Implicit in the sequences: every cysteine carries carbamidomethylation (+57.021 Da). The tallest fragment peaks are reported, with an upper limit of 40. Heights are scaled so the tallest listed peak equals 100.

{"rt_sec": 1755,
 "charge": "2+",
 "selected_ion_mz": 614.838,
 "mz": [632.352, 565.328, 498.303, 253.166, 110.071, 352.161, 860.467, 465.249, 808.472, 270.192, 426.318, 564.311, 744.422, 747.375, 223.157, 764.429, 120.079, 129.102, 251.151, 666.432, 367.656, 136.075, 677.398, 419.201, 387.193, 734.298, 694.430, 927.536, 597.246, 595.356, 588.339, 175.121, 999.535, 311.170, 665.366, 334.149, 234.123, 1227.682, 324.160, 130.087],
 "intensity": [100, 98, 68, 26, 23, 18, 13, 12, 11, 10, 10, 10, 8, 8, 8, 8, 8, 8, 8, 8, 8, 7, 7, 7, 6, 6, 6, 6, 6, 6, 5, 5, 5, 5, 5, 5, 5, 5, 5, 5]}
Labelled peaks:
665.366 → y6
764.429 → y7 +V
352.161 → b3 +[+42.0106]-ATH
465.249 → b4 +L
564.311 → b5 +V
677.398 → b6 +L
129.102 → y1-H2O
130.087 → y1-NH3
334.149 → b3-H2O
110.071 → imm(H)
136.075 → imm(Y)
Candidate peptides: {"[+42.0106]-ATHLVLYNGAK": 0.90}
Calculated mass: 1227.6612 Da; Explained intensity: 18%; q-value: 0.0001; Protein match: Aldo-keto reductase family 1 member B1 (AKR1B1, P15122); Measured neutral mass: 1227.661 Da

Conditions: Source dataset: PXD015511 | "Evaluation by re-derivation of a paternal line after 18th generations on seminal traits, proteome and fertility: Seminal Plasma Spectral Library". Taxonomy: Oryctolagus cuniculus. Sample details: strain: paternal line R; material: seminal plasma; extract: 1D SDS-PAGE gel slices, in-gel trypsin digest. Digestion of the proteins employed trypsin. Instrument for these spectra: TripleTOF 5600.